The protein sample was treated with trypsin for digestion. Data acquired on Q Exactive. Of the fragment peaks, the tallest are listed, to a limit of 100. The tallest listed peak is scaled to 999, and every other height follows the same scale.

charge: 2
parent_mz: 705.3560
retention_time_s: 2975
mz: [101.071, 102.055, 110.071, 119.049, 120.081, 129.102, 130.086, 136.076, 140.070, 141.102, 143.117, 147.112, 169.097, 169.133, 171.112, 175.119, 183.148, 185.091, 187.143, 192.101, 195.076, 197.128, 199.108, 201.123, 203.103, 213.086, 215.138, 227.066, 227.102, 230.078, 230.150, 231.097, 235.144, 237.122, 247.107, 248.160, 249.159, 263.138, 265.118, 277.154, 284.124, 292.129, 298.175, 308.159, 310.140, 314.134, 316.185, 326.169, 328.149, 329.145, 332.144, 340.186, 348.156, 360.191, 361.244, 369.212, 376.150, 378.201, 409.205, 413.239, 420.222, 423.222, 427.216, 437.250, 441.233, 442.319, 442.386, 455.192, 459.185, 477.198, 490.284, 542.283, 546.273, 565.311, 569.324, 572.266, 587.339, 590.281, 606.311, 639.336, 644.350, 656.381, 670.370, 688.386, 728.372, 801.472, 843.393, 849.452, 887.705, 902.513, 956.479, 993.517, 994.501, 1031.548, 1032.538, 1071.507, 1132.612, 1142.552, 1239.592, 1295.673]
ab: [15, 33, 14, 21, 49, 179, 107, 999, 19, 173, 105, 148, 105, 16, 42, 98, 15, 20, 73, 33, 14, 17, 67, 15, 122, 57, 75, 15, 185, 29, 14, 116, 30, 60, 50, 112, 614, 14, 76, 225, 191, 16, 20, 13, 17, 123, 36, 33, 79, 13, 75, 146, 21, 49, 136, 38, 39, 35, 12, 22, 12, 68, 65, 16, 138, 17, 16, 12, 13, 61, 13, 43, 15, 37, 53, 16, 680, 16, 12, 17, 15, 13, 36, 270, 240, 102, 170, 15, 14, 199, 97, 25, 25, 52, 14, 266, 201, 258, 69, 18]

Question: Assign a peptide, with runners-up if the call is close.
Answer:
  AVPADIDYQYVR - 99%

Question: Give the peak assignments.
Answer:
101.071 → imm. Q
136.076 → imm. Y
143.117 → a2
171.112 → b2
175.119 → y1
284.124 → PAD internal
420.222 → y3-17
437.250 → y3
455.192 → YQY internal
565.311 → y4
728.372 → y5
843.393 → y6
956.479 → y7
1071.507 → y8
1142.552 → y9
1239.592 → y10
Looks chimeric with: IYTETITPELTK (2+, m/z 704.88): y1 147.112, y2 248.160, b2 277.154, y3 361.244, b3 378.201, y4 490.284, y5 587.339, y6 688.386, y7 801.472, y8 902.513, y10 1132.612, y11 1295.673